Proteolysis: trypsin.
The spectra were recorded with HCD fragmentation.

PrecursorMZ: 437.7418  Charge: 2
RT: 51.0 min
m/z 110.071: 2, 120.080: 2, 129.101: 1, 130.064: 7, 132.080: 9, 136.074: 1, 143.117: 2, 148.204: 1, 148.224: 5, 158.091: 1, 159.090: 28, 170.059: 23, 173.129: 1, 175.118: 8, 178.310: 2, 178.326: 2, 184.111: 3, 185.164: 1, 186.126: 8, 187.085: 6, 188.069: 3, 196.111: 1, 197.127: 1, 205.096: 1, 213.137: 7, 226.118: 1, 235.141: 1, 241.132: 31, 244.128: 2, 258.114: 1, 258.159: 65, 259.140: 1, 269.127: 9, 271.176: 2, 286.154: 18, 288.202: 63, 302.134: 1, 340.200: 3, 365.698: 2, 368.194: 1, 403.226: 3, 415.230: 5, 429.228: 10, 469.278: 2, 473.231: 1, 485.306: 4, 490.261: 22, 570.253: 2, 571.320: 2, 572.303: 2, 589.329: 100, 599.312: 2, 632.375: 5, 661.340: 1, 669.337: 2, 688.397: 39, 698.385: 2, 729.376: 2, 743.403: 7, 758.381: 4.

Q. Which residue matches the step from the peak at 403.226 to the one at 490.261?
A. The residue matching the gap of 87.035 is serine (S), residue mass 87.032.

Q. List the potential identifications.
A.
1) WVVSDLR | high, 99%

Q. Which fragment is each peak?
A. 175.118 is y1 | 288.202 is y2 | 403.226 is y3 | 490.261 is y4 | 589.329 is y5 | 688.397 is y6 | 286.154 is b2 | 158.091 is y1-NH3 | 271.176 is y2-NH3 | 473.231 is y4-NH3 | 571.320 is y5-H2O | 572.303 is y5-NH3 | 258.159 is a2 | 429.228 is parent-NH3++ | 302.134 is internal VSD | 159.090 is immonium W

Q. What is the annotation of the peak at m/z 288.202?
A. Peak m/z 288.202 -> y2: the last 2 residues (LR), charge 1+.